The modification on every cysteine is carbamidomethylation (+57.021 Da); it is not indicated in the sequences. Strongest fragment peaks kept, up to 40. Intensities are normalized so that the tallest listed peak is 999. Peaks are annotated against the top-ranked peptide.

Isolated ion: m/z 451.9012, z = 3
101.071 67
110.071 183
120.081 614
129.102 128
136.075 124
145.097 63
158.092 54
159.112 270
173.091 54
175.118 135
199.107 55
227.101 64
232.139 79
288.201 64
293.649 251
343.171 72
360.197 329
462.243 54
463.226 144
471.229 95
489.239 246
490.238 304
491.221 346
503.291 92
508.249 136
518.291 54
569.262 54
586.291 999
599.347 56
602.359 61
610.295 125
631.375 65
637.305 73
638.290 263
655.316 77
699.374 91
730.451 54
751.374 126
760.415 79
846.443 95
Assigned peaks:
ion	m/z
a1	101.071
immonium H	110.071
immonium F	120.081
y1-NH3	158.092
y1	175.118
int PE-CO	199.107
int PE	227.101
y2	232.139
y5^2	293.649
y3-NH3	343.171
y3	360.197
y4-H2O	471.229
y4	489.239
b4-H2O	490.238
b4-NH3	491.221
b4	508.249
y5-NH3	569.262
y5	586.291
b5-H2O	637.305
b5-NH3	638.290
b5	655.316
y6	699.374
b6-NH3	751.374
y7	846.443
Possible peptides: {"QELHFLPEQGR": 0.99}
Modifications: none | Monoisotopic mass: 1352.6837 Da | Mass error: -1.4 ppm | Intensity explained: 76% | Bond coverage: 7 of 10 | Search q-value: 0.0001 | Precursor neutral mass: 1352.682 Da | Cleavage: one end was not made by the enzyme | Order not shown by the fragments: Q1-H4

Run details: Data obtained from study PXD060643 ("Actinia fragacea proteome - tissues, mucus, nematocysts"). Organism of origin: Actinia fragacea. Conditions of this sample: extract: SDT buffer protein extract, trypsin digest. Proteins were digested with trypsin. Measured on Q Exactive HF (HCD).